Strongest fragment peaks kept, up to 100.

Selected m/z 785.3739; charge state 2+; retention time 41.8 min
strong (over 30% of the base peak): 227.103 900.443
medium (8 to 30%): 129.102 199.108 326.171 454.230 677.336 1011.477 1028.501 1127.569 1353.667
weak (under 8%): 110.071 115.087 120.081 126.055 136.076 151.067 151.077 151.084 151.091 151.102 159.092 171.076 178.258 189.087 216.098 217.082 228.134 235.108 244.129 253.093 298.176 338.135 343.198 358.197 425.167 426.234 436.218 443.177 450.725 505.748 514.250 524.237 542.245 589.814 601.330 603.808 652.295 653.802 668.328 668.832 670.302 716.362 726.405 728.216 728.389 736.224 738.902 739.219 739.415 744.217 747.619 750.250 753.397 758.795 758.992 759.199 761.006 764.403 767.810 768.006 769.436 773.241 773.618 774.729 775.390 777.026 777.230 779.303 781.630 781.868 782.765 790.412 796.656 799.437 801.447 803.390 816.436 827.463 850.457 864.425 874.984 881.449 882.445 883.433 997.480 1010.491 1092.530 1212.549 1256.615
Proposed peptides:
1. SEPEVQPSDRSPLE, confident, 99%
Modifications: none; Monoisotopic mass: 1568.7318 Da; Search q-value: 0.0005; Source protein: Unconventional myosin-IXb (MYO9B, Q13459); Residues the ladder does not order: S1-E2, R10-S11, P12-E14
Peaks accounted for:
y(3)	358.197
y(5)	601.330
y(6)	716.362
y(7)	803.390
y(8)	900.443
y(8)++	450.725
y(9)	1028.501
y(10)	1127.569
y(11)	1256.615
y(12)	1353.667
y(12)++	677.336
b(2)	217.082
b(4)	443.177
b(5)	542.245
b(6)	670.302
b(11)	1212.549
y(9)-H2O	1010.491
y(9)-NH3	1011.477
y(9)-H2O++	505.748
y(12)-H2O++	668.328
b(4)-H2O	425.167
b(5)-H2O	524.237
b(6)-H2O	652.295
a(2)	189.087
a(5)	514.250
EP-CO internal	199.108
EP internal	227.103
VQ internal	228.134
SPL internal	298.176
PEV internal	326.171
PEVQ internal	454.230
y(12)-H2O++ isotope	668.832

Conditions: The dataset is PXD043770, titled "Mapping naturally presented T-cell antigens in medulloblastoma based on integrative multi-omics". The sample under study is from Homo sapiens. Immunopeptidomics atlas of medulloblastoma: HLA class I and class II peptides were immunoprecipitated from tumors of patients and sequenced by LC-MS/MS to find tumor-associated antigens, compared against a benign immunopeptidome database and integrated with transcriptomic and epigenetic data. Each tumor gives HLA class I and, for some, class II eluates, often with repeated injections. Recorded for this sample: material: brain tumor tissue; clinical group: medulloblastoma; extract: HLA class II immunoprecipitation (Tü39 and L243). Enzyme field: none; sample not digested. Tandem mass spectra were obtained on Orbitrap Fusion Lumos by means of HCD fragmentation.